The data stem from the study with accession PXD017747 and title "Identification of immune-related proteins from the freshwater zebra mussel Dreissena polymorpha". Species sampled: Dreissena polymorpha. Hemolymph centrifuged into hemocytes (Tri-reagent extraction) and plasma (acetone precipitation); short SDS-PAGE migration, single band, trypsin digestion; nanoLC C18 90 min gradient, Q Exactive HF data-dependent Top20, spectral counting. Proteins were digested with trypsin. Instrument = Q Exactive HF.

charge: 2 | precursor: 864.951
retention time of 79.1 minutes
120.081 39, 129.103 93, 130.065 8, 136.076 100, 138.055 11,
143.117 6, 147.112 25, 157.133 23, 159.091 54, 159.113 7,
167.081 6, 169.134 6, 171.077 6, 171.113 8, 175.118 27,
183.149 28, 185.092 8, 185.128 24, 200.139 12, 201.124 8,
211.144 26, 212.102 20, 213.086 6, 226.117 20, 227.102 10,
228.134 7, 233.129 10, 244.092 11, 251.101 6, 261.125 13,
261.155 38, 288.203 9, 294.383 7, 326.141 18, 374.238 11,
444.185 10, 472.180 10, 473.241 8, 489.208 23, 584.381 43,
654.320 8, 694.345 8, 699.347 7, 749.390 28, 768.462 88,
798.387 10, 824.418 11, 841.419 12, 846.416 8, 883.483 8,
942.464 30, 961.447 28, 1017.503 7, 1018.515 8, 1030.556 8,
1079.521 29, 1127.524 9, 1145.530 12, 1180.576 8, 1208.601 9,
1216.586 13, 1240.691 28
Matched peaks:
| m/z | ion |
|---|---|
| 147.112 | y1 +K |
| 261.155 | y2 +N |
| 374.238 | y3 +L |
| 584.381 | y5 +PL |
| 768.462 | y7 +PS |
| 883.483 | y8 +D |
| 1030.556 | y9 +F |
| 1240.691 | y11 +PL |
| 261.125 | b2 +YP |
| 489.208 | b4 +NN |
| 699.347 | b6 +PL |
| 846.416 | b7 +F |
| 961.447 | b8 +D |
| 1145.530 | b10 +PS |
| 129.103 | y1-H2O |
| 472.180 | b4-NH3 |
| 1127.524 | b10-H2O |
| 233.129 | a2 |
| 167.081 | int PS-H2O |
| 183.149 | int PL-CO |
| 185.092 | int PS |
| 200.139 | int LN-CO |
| 211.144 | int PL |
| 212.102 | int PN |
| 213.086 | int DP |
| 228.134 | int LN |
| 473.241 | int PLFD |
| 120.081 | imm. F |
| 136.076 | imm. Y |
Proposed sequence: YPNNPLFDPSPLLNK
Est. probability: 0.98
Competing matches: none found
Explained intensity: 61%; Cleavages seen: 9 of 14; Protein's organism: Dreissena polymorpha; Order not fixed by the main ion series: Y1-P2, P5-L6, P9-S10, P11-L12